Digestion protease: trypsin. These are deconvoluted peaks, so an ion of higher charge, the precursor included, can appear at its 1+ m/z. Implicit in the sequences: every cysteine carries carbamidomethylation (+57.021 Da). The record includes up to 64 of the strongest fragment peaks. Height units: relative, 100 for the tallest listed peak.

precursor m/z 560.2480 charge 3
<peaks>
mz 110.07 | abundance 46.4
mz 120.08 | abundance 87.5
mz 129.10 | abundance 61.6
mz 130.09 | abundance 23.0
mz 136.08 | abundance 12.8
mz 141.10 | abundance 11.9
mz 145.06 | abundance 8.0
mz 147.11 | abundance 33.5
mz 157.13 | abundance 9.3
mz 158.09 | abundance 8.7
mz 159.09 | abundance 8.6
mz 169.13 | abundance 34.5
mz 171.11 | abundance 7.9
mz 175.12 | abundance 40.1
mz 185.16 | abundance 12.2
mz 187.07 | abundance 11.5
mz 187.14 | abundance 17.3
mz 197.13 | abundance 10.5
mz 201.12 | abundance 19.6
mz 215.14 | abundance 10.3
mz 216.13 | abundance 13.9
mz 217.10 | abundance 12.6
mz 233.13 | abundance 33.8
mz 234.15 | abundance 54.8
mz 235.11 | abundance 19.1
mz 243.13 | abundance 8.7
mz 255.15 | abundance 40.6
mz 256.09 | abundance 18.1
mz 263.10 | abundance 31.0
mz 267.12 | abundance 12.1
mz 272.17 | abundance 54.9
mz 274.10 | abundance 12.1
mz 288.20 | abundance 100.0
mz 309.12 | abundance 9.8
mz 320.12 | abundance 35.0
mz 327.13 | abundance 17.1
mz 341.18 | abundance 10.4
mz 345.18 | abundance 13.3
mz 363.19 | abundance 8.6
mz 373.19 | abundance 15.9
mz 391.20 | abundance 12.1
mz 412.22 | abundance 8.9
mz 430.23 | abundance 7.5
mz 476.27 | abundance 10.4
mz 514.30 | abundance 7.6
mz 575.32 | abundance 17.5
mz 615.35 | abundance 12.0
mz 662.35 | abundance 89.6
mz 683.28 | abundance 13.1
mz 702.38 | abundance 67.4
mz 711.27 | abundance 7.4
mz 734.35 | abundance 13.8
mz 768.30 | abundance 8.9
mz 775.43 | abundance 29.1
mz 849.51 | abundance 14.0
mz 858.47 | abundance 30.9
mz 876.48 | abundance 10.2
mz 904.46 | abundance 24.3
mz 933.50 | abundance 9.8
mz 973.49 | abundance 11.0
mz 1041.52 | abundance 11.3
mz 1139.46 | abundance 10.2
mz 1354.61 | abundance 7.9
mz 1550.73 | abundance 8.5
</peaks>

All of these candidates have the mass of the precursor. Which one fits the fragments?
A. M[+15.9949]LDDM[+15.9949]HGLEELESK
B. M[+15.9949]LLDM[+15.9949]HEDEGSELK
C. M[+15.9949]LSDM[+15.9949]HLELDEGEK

Candidate A, M[+15.9949]LDDM[+15.9949]HGLEELESK. Looking at matched b and y ions, we get 7 for A, 3 for B and 1 for C.

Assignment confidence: 0.99
Peak assignments:
* 147.11 = y_1
* 234.15 = y_2
* 363.19 = y_3
* 476.27 = y_4
* 734.35 = y_6
* 904.46 = y_8
* 1041.52 = y_9
* 129.10 = y_1-H2O
* 130.09 = y_1-NH3
* 216.13 = y_2-H2O
* 345.18 = y_3-H2O
* 1354.61 = y_12-CH4SO
* 197.13 = b_2-CH4SO
* 711.27 = b_6-CH4SO
* 768.30 = b_7-CH4SO
* 1139.46 = b_10-CH4SO
* 233.13 = a_2
* 110.07 = imm(H)